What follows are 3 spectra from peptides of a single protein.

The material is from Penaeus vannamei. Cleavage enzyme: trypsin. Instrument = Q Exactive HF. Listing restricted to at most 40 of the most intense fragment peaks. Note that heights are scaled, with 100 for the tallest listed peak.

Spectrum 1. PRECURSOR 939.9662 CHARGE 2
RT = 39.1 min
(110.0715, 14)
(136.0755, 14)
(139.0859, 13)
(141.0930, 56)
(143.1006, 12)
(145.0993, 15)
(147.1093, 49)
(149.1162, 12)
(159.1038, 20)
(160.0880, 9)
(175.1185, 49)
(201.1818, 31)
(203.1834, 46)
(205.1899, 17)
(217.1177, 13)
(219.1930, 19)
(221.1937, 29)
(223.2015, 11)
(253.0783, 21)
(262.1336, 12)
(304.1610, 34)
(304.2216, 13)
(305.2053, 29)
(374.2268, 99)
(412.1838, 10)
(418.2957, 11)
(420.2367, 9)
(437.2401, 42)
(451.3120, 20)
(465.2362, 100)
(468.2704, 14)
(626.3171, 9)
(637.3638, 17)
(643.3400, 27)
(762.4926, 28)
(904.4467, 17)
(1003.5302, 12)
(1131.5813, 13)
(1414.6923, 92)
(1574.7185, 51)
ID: (+304.21)-C(+57.02)PGEQVFNPIEER, probability 99%
Peak annotations:
mz,ion
175.1185,y1
304.1610,y2
412.1838,PGEQ internal
465.2362,b1
626.3171,y5-NH3
643.3400,y5
904.4467,y7
1003.5302,y8
1131.5813,y9
1414.6923,y12

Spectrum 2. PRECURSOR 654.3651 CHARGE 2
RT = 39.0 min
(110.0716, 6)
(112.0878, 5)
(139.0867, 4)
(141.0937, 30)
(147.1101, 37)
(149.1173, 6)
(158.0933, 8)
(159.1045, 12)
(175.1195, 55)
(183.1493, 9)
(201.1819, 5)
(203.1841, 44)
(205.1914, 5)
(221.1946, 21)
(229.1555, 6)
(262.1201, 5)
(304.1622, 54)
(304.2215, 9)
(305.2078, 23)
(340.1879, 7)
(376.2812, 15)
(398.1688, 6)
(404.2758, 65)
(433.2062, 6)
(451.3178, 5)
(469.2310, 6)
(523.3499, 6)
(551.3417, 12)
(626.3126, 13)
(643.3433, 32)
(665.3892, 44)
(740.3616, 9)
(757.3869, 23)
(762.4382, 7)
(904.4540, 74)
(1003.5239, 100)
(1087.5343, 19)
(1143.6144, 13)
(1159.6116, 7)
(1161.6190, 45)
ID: (+304.21)-VFNPIEER, probability 99%
Peak annotations:
mz,ion
112.0878,immonium R-NH3
158.0933,y1-NH3
175.1195,y1
262.1201,FN internal
304.1622,y2
340.1879,PIE internal
376.2812,a1
404.2758,b1
433.2062,y3
469.2310,PIEE internal
523.3499,a2
551.3417,b2
626.3126,y5-NH3
643.3433,y5
665.3892,b3
740.3616,y6-NH3
757.3869,y6
762.4382,b4
904.4540,y7

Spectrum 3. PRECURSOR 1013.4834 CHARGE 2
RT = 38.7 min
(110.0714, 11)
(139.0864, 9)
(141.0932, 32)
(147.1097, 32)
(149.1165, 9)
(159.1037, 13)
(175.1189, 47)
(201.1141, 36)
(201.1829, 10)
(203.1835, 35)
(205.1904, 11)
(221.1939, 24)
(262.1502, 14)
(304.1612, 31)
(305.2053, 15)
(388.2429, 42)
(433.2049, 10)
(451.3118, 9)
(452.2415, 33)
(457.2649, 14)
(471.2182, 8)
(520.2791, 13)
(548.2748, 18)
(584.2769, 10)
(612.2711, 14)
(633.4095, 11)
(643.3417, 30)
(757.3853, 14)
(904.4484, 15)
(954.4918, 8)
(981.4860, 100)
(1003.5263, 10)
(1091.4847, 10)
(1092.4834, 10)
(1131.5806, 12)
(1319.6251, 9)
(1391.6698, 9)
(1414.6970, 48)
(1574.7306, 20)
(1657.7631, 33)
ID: (+304.21)-M(+15.99)C(+57.02)PGEQVFNPIEER, probability 99%
Peak annotations:
mz,ion
175.1189,y1
304.1612,y2
433.2049,y3
643.3417,y5
757.3853,y6
904.4484,y7
981.4860,precursor-CH4SO++
1003.5263,y8
1131.5806,y9
1414.6970,y12
1574.7306,y13

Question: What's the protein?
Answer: Chitin-binding type-2 domain-containing protein (C7M84_001324, A0A3R7MLF6).

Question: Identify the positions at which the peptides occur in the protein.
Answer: MCPGEQVFNPIEER (215-228), CPGEQVFNPIEER (216-228), VFNPIEER (221-228).

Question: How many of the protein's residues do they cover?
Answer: The covered part amounts to 14 of 245 residues (6%).